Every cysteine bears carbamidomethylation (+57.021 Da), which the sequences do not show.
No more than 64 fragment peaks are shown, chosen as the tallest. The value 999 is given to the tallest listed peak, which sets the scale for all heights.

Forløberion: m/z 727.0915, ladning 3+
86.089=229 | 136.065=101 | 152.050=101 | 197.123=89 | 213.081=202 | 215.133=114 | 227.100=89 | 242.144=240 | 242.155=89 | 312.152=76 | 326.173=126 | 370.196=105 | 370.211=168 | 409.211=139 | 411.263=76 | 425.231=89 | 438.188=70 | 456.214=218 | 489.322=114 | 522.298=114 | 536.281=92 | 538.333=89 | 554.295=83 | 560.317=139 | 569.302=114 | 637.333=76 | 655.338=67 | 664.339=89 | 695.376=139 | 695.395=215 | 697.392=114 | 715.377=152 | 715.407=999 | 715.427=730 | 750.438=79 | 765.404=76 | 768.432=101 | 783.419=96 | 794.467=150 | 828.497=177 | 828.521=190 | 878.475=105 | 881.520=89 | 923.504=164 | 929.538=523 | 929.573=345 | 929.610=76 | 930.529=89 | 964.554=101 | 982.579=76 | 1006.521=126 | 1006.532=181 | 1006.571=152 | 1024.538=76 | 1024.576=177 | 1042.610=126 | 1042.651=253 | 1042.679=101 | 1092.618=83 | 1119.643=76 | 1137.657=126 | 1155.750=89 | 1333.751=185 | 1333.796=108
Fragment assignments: 715.407 is y6, 828.497 is y7, 929.538 is y8, 1042.610 is y9, 370.211 is b3, 695.376 is b6, 1024.538 is b9, 697.392 is y6-H2O, 1024.576 is y18-H2O 2+, 1006.521 is b9-H2O, 1333.751 is b12-H2O, 326.173 is int. PDI, 456.214 is int. PETQ, 655.338 is int. PDIVET
Proposed sequence: LQQPDIVETLITLPETQLK [probable]
Molecular formula: C98H167N23O32 | Calculated monoisotopic mass: 2178.2148 Da | Mass error: +17.4 ppm | Protein's organism: Escherichia coli | Residues the ladder does not order: L1-Q3, P4-I6, V7-T9, P14-K19

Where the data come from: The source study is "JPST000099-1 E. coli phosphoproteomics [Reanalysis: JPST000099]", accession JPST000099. Taxonomy: Escherichia coli. Conditions of this sample: extract: phosphopeptide enrichment. Digestion was done with trypsin. Acquisition instrument: TripleTOF 5600.